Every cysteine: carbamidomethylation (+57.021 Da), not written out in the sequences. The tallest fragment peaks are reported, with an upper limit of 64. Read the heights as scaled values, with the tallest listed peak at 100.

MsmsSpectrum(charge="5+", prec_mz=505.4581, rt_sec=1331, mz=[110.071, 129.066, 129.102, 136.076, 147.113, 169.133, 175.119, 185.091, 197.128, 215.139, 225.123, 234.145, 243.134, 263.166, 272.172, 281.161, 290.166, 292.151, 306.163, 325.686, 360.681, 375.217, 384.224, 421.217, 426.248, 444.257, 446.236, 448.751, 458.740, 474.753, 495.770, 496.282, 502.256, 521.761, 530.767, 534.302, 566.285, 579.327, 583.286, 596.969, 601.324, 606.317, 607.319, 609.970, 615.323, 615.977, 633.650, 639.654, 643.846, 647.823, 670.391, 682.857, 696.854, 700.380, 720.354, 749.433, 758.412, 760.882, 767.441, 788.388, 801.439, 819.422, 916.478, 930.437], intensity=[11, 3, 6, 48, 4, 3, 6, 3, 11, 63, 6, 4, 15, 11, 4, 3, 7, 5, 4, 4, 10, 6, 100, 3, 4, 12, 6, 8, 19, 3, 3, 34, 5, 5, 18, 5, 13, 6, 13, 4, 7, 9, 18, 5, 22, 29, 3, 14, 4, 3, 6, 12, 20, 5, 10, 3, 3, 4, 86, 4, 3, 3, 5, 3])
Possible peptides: {"SRLSYAGGRPPSYAGSPVHHAAER": "99%"}
Modifications: none; Calculated monoisotopic mass: 2522.2527 Da; Mass error: +0.6 ppm; Backbone bonds with an ion: 15 of 23; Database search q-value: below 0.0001
Interpreted peaks:
ion	m/z
y1	175.12
y4	446.24
y5++	292.15
y6	720.35
y6++	360.68
y7	819.42
y8	916.48
y8++	458.74
y8+++	306.16
y9++	502.26
y10++	530.77
y11++	566.29
y12++	647.82
y15++	788.39
y17+++	596.97
y18+++	615.98
y19+++	639.65
b4	444.26
b5	607.32
b9++	474.75
b12++	615.32
b13++	696.85
b15++	760.88
y10-H2O++	521.76
b4-H2O	426.25
b12-H2O++	606.32
a5	579.33
internal-AG	129.07
internal-PV-CO	169.13
internal-PS	185.09
internal-PV	197.13
internal-SPVH	421.22
imm. H	110.07
imm. Y	136.08

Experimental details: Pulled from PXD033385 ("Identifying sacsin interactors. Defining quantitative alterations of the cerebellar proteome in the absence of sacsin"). Species in the dataset: Homo sapiens and Mus musculus. Experimental condition: strain: C57BL/6; material: cerebellum; genotype: wild type; extract: whole tissue lysate (8 M urea); method: Orbitrap Exploris 480. Enzyme: trypsin. Acquired with HCD fragmentation.